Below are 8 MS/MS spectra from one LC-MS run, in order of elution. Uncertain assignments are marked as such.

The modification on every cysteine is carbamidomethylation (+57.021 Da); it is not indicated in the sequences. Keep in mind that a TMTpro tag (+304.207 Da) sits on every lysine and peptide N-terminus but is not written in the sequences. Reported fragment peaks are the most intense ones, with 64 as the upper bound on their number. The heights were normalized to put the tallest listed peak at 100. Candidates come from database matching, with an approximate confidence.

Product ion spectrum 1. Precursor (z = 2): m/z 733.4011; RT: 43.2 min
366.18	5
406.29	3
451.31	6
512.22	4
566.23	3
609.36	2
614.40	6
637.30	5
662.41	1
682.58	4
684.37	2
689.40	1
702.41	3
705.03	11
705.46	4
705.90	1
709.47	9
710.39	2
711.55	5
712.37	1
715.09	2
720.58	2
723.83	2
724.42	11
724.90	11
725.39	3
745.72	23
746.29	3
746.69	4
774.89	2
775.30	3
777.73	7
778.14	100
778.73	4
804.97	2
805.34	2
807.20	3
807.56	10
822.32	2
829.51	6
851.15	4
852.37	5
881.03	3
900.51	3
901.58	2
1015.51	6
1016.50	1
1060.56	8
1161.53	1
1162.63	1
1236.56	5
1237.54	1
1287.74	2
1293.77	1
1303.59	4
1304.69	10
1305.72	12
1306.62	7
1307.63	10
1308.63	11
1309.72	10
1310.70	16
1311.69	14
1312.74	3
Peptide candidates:
1) TCATNYK [70%]
2) something unlisted [30%]
Fragment assignments: y1 = 451.31; y2 = 614.40; y4 = 829.51; y5 = 900.51; y6 = 1060.56; b1 = 406.29; b2 = 566.23; b3 = 637.30; b5 = 852.37; b6 = 1015.51; a3 = 609.36; parent-H2O 2+ = 724.42; y5 M+1 = 901.58; b6 M+1 = 1016.50

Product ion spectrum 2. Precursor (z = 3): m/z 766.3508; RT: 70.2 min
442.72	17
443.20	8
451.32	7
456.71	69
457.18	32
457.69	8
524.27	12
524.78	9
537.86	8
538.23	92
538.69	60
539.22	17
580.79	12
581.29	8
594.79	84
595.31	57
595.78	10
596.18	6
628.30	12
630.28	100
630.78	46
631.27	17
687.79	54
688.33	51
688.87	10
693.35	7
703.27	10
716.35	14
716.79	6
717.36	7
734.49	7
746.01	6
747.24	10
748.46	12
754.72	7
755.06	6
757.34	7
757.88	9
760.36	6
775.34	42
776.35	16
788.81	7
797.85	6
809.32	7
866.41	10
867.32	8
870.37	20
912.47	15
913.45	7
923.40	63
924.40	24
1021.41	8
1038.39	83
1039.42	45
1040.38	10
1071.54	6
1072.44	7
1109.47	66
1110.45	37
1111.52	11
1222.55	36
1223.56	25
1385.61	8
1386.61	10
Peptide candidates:
1) CYFHYLAN[Deamidated]GYNENNGR [98%]
Formula: C95[13C]7H142N26[15N]2O31S | Calculated monoisotopic mass: 2296.0292 Da
Fragment assignments: y6 = 703.27; y7 = 866.41; y8 = 923.40; y9 = 1038.39; y10 = 1109.47; y11 = 1222.55; y12 = 1385.61; y12 2+ = 693.35; b2 = 628.30; b3 = 775.34; b4 = 912.47; b4 2+ = 456.71; b5 2+ = 538.23; b6 2+ = 594.79; b7 2+ = 630.28; b8 2+ = 687.79; b9 2+ = 716.35; b10 2+ = 797.85; y4-NH3 = 443.20; y9-NH3 = 1021.41; b3-H2O = 757.34; parent-H2O 3+ = 760.36; b3 M+1 = 776.35; b4 M+1 = 913.45; y8 M+1 = 924.40; y9 M+1 = 1039.42; y10 M+1 = 1110.45; y11 M+1 = 1223.56

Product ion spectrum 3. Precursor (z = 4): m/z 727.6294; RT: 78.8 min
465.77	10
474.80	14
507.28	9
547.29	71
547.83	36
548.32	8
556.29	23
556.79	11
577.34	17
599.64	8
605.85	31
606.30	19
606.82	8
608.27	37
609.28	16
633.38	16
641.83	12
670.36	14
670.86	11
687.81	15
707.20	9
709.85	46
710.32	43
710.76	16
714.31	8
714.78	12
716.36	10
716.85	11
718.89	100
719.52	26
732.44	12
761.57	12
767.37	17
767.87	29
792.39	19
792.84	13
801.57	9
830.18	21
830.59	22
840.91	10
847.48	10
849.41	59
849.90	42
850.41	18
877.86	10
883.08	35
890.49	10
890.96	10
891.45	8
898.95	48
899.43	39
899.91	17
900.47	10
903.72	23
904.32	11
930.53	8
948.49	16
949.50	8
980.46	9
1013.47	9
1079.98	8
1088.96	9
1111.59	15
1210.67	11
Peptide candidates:
1) NLTVDTYVNEN[Deamidated]GEKITNMSR [95%]
Formula: C111[13C]14H205N29[15N]4O43S | Calculated monoisotopic mass: 2906.4941 Da
Fragment assignments: y4 = 507.28; y5 = 608.27; y11 2+ = 792.39; y12 2+ = 849.41; y13 2+ = 898.95; y14 2+ = 980.46; b3 = 633.38; b4 = 732.44; b5 = 847.48; b6 = 948.49; b7 = 1111.59; b8 = 1210.67; b13 2+ = 877.86; b6-H2O = 930.53; y19 3+ or b5-NH3 = 830.59; y5 M+1 = 609.28; b6 M+1 = 949.50

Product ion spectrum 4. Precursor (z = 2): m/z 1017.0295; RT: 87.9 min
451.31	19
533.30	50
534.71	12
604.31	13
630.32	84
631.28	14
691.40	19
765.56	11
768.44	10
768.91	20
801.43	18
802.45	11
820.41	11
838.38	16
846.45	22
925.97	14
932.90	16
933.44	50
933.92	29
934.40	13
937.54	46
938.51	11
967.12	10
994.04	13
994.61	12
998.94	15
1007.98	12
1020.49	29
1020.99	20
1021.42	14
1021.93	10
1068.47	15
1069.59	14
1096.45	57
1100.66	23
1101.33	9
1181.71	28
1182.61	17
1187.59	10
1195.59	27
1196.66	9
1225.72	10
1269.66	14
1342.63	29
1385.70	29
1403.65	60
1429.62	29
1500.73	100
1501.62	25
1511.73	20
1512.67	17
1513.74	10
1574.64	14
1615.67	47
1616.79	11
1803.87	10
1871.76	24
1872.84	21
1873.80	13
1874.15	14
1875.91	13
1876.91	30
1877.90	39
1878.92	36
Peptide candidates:
1) LDASFVYSSEPSLASR [99%]
Formula: C84[13C]7H142N20[15N]2O30 | Calculated monoisotopic mass: 2032.0438 Da
Fragment assignments: y6 = 630.32; y8 = 846.45; y9 = 933.44; y10 = 1096.45; y11 = 1195.59; y12 = 1342.63; y13 = 1429.62; y14 = 1500.73; y15 = 1615.67; b3 = 604.31; b4 = 691.40; b5 = 838.38; b6 = 937.54; b7 = 1100.66; b8 = 1187.59; b10 = 1403.65; b5-H2O = 820.41; b10-H2O = 1385.70; y5 or b2 = 533.30; parent-H2O 2+ = 1007.98; y6 M+1 = 631.28; b6 M+1 = 938.51; y11 M+1 = 1196.66; y14 M+1 = 1501.62; y15 M+1 = 1616.79

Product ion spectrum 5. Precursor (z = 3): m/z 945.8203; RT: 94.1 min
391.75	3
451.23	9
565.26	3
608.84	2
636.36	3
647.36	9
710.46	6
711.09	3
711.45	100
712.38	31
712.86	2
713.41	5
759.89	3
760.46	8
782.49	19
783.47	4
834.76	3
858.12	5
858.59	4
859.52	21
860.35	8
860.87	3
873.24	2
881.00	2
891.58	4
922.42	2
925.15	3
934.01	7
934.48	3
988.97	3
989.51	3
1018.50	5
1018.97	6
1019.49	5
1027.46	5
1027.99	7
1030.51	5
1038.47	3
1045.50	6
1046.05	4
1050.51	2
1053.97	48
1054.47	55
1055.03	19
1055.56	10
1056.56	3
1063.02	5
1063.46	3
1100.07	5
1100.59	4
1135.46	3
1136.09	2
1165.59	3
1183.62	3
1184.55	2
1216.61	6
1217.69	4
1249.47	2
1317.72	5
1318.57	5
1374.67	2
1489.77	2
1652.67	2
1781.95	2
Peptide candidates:
1) GQ[Deamidated]GVLVGNWTGDYQDGTAPYK [90%]
Formula: C115[13C]14H193N27[15N]4O40 | Calculated monoisotopic mass: 2834.4372 Da
Fragment assignments: y1 = 451.23; y3 = 711.45; y4 = 782.49; y4 2+ = 391.75; y7 = 1055.56; y8 = 1183.62; y11 2+ = 759.89; y15 2+ = 988.97; b4 = 647.36; b5 = 760.46; b6 = 859.52; b8 = 1030.51; b9 = 1216.61; b10 = 1317.72; b11 = 1374.67; b12 = 1489.77; b13 = 1652.67; b17 2+ = 1027.46; b18 2+ = 1063.02; y8-H2O = 1165.59; b17-H2O 2+ = 1018.50; b18-H2O 2+ = 1054.47; y3 M+1 = 712.38; y4 M+1 = 783.47; b6 M+1 = 860.35; y7 M+1 = 1056.56; y8 M+1 = 1184.55; b9 M+1 = 1217.69; b10 M+1 = 1318.57

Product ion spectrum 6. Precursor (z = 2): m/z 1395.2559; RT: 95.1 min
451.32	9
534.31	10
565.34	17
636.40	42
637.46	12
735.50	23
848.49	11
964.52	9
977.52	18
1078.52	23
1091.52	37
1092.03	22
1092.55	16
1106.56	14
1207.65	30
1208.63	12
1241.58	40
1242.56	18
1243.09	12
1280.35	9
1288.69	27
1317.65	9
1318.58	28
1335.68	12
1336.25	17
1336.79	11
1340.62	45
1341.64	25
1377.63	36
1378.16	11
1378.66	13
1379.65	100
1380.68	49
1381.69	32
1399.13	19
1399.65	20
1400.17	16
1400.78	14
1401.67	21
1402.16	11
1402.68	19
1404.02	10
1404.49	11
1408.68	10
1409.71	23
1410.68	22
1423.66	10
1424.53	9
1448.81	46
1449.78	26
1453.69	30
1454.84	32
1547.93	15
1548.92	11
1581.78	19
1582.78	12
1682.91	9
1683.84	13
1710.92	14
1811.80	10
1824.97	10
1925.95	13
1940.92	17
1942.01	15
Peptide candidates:
1) TQGGSQTNYVLQTEELVANK isolated at M+1 [99%]
Formula: C108[13C]14H200N28[15N]4O41 | Calculated monoisotopic mass: 2787.4900 Da
Fragment assignments: y1 = 451.32; y2 = 565.34; y3 = 636.40; y5 = 848.49; y6 = 977.52; y7 = 1106.56; y8 = 1207.65; y9 = 1335.68; y10 = 1448.81; y11 = 1547.93; y12 = 1710.92; y13 = 1824.97; y14 = 1925.95; b2 = 534.31; b7 = 964.52; b8 = 1078.52; b9 = 1241.58; b10 = 1340.62; b11 = 1453.69; b12 = 1581.78; b13 = 1682.91; b14 = 1811.80; b15 = 1940.92; y9-H2O = 1317.65; y4 or b5 = 735.50; y3 M+1 = 637.46; y8 M+1 = 1208.63; b9 M+1 = 1242.56; b10 M+1 = 1341.64; y10 M+1 = 1449.78; b11 M+1 = 1454.84; y11 M+1 = 1548.92; b12 M+1 = 1582.78; b15 M+1 = 1942.01

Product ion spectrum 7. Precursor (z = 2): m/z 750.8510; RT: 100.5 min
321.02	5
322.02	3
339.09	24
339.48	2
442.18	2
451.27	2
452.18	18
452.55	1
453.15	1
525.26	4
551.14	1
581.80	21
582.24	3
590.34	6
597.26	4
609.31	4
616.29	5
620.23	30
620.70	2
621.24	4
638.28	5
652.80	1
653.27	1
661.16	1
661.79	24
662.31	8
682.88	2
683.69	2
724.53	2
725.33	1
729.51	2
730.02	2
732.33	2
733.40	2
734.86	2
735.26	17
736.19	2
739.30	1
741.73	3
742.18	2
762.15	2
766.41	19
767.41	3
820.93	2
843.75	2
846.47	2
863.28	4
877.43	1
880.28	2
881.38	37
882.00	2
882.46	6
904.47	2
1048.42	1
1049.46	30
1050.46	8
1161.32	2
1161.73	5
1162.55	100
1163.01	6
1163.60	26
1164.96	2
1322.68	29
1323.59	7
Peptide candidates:
1) FWQDPALCC [99%]
Formula: C61[13C]7H98N14[15N]2O18S2 | Calculated monoisotopic mass: 1499.6862 Da | Species: Macaca mulatta
Fragment assignments: y2 = 339.09; y5 = 620.23; y6 = 735.26; y7 = 863.28; y8 = 1049.46; b2 = 638.28; b3 = 766.41; b4 = 881.38; b7 = 1162.55; b8 = 1322.68; y2-H2O = 321.02; y3 or b1 = 452.18; parent-H2O 2+ = 741.73; y6 M+1 = 736.19; b3 M+1 = 767.41; y8 M+1 = 1050.46; b8 M+1 = 1323.59

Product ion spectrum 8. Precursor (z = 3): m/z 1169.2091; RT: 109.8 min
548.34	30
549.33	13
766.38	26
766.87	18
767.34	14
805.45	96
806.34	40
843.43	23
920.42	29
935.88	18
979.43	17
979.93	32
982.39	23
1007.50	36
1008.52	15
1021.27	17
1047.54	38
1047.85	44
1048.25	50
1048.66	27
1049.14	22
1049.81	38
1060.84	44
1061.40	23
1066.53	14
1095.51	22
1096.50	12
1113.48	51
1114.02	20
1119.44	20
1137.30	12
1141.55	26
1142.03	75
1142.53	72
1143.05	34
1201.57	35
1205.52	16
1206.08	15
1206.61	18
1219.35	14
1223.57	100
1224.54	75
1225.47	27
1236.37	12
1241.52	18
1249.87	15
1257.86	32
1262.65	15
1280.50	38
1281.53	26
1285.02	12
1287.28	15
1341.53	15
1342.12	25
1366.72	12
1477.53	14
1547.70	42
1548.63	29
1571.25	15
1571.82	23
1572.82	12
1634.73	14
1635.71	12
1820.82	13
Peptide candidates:
1) CSDGEELQGPGLSWGDFGDWSDPCPK isolated at M+1 [90%]
Formula: C140[13C]14H224N34[15N]4O51S2 | Calculated monoisotopic mass: 3503.5895 Da
Fragment assignments: y2 = 548.34; y4 = 805.45; y5 = 920.42; y6 = 1007.50; y13 2+ = 935.88; y14 2+ = 979.93; y17 2+ = 1113.48; y18 2+ = 1141.55; y24 2+ = 1477.53; b6 = 982.39; b7 = 1095.51; b8 = 1223.57; b9 = 1280.50; b12 = 1547.70; b13 = 1634.73; b14 = 1820.82; b20 2+ = 1249.87; b22-H2O 2+ = 1341.53; y19 2+ or b8-H2O = 1205.52; y2 M+1 = 549.33; y4 M+1 = 806.34; y6 M+1 = 1008.52; b7 M+1 = 1096.50; b8 M+1 = 1224.54; b9 M+1 = 1281.53; b12 M+1 = 1548.63; b13 M+1 = 1635.71

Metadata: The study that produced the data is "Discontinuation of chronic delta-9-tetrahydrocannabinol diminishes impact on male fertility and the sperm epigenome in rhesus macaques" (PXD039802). Species: Macaca mulatta. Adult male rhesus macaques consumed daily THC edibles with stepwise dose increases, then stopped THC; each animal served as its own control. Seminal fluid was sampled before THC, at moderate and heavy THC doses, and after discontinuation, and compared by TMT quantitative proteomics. Sample conditions: run type: fraction series; material: seminal fluid; mixed conditions: pre-THC, moderate THC, heavy THC and post-discontinuation samples plus pooled reference. Protease for the digest: trypsin. The peptides were measured on Orbitrap Fusion. Fragment m/z values are accurate only to about 0.5.